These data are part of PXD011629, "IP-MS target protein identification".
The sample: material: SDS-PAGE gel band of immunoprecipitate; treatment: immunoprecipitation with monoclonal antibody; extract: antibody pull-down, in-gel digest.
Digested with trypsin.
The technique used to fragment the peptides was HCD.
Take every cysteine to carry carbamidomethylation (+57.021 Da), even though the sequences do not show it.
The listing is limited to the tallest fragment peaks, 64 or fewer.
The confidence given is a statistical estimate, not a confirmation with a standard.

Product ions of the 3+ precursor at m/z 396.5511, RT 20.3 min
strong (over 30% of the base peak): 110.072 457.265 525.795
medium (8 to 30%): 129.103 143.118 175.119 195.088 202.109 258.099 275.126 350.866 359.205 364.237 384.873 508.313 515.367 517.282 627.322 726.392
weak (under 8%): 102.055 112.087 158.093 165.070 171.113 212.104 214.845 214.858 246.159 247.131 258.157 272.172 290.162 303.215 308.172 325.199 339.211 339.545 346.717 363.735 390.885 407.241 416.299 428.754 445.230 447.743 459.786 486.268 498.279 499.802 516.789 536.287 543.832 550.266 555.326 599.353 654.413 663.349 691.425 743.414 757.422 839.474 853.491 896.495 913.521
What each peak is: y1 +R (175.119); y3 +PS (359.205); y4 2+ +R (258.157); y6 +VE (743.414); y7 2+ +L (428.754); y8 +G (913.521); y8 2+ (457.265); y9 2+ +H (525.795); y9 3+ (350.866); b2 +HH (275.126); b4 +GL (445.230); y1-NH3 (158.093); y4-NH3 (498.279); y5-NH3 (627.322); y6-NH3 (726.392); y7-NH3 (839.474); y8-NH3 (896.495); y9-H2O 2+ (516.789); y9-NH3 2+ (517.282); a2 (247.131); internal GL-CO (143.118); internal GL (171.113); internal HG (195.088); internal HGL (308.172); internal HGLV (407.241); immonium E (102.055); immonium H (110.072); immonium R-NH3 (112.087)
Putative peptide: HHGLVERPSR
Estimated probability: 99%
Alternative assignments: none
Modifications: none
Precursor mass error: -0.4 ppm
Bond coverage: 7 of 9
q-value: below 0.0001
Species: Homo sapiens
Neutral mass: 1186.631 Da
Stretches of unproven order: V5-E6, P8-S9